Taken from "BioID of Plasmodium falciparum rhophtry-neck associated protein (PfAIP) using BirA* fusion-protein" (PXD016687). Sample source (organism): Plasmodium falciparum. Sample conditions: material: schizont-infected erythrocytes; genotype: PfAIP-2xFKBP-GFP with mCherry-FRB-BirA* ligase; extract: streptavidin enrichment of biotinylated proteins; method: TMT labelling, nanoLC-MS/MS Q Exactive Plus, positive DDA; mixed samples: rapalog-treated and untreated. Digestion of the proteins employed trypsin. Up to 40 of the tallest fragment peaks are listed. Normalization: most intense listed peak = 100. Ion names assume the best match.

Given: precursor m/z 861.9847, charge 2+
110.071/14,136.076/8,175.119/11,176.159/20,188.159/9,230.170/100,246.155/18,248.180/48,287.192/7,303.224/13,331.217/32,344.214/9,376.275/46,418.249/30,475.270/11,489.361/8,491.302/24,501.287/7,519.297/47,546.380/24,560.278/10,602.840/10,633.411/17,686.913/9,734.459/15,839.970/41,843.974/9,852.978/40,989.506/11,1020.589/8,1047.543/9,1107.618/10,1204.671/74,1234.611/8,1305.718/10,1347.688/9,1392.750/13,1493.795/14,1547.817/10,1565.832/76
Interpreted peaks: 230.170 is tag ion; 1204.671 is y10+; 519.297 is b3+; 376.275 is y1+; 852.978 is p-H2O++; 331.217 is b1+; 418.249 is b2+; 546.380 is y3+; 491.302 is a3+; 633.411 is y4+; 734.459 is y5+; 1392.750 is y12+; 303.224 is a1+; 989.506 is b8+; 602.840 is y10++; 1107.618 is y9+; 1305.718 is y11+; 1347.688 is b12+; 1020.589 is y8+; 1234.611 is b11+; 489.361 is y2+; 501.287 is b3-H2O+
Match: (tmt)-TSTPSGTQTSGLK(tmt) (0.99)
Mods: a TMT 6/10/11-plex tag on the N-terminus and a TMT 6/10/11-plex tag on K13 | Chemical formula: C67[13C]8H129N17[15N]2O26 | Monoisotopic mass: 1721.9565 Da | Precursor error: -1.0 ppm | Intensity explained: 63% | Residues the ladder does not order: G6-Q8